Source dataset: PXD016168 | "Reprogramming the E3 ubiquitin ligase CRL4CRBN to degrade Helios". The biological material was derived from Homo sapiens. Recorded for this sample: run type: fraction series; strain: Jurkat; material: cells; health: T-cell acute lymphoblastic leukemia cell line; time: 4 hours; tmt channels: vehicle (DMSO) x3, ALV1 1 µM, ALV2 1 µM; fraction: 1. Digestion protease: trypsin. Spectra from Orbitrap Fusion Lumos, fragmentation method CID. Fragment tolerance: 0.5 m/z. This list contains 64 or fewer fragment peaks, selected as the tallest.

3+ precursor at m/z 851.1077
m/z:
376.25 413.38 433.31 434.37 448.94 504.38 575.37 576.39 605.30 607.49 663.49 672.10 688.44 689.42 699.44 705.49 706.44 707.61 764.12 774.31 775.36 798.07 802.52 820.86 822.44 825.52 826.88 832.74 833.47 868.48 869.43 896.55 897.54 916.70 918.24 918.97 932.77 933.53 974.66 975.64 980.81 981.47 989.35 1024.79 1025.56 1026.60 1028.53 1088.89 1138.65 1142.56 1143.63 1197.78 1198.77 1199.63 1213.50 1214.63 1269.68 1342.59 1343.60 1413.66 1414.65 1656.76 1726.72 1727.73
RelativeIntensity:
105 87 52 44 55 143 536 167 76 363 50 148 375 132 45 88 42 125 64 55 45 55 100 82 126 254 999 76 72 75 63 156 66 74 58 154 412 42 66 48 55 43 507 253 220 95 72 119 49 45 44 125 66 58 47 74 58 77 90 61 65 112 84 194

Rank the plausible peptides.
[TMT6plex]-C[Carbamidomethyl]LTTYC[Carbamidomethyl]NAEALEAHLAQK[TMT6plex], confident, 99%

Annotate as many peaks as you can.
376.25,y1
413.38,y5++
448.94,y6++
504.38,y2
575.37,y3
605.30,y9++
607.49,b8++
672.10,b9++
688.44,y4
689.42,y4 isotope
705.49,y11++ or b4
707.61,b10++
825.52,y5
833.47,y13-H2O++
868.48,b5
896.55,y6
897.54,y6 isotope
932.77,b14++
974.66,y15++
989.35,b15++
1024.79,b16++ or y16++
1028.53,b6
1088.89,b17++
1138.65,y8
1142.56,b7
1213.50,b8
1342.59,b9
1413.66,b10
1414.65,b10 isotope
1726.72,b13

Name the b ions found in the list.
b5, b6, b7, b8, b9, b10, b13, b14, b15 and b17.